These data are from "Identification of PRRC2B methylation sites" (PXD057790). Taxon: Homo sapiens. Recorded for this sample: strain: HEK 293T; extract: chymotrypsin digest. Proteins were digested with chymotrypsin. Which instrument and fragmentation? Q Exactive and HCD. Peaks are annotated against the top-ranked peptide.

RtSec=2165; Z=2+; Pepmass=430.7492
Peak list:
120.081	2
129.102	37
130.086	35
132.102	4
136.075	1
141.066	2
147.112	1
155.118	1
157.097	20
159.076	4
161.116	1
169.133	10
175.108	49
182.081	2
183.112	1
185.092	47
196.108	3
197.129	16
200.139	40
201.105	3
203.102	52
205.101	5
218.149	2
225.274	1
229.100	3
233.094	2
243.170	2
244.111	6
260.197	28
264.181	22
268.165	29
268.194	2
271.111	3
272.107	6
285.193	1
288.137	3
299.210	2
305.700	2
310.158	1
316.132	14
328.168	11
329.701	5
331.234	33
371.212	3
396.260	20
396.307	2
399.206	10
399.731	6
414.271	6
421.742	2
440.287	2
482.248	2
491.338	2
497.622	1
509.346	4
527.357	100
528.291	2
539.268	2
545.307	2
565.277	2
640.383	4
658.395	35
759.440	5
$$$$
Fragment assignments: 132.102 -> y1 +L, 260.197 -> y2 +K, 331.234 -> y3 +A, 527.357 -> y5 +PV, 264.181 -> y5 2+, 658.395 -> y6 +M, 329.701 -> y6 2+, 759.440 -> y7 +T, 203.102 -> b2 +TT, 243.170 -> y2-NH3, 185.092 -> b2-H2O, 316.132 -> b3-H2O, 175.108 -> a2, 421.742 -> precursor-H2O 2+, 169.133 -> internal PV-CO, 197.129 -> internal PV, 200.139 -> internal AK, 201.105 -> internal MP-CO, 205.101 -> internal TM-CO, 229.100 -> internal MP, 233.094 -> internal TM, 268.165 -> internal PVA, 299.210 -> internal VAK, 328.168 -> internal MPV, 396.260 -> internal PVAK, 399.206 -> internal MPVA
Potential peptides: {"TTMPVAKL": "99%"}
Modified residues: none | Calculated mass: 859.4837 Da | Precursor mass error: +0.1 ppm | Explained intensity: 76% | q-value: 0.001 | Species: Homo sapiens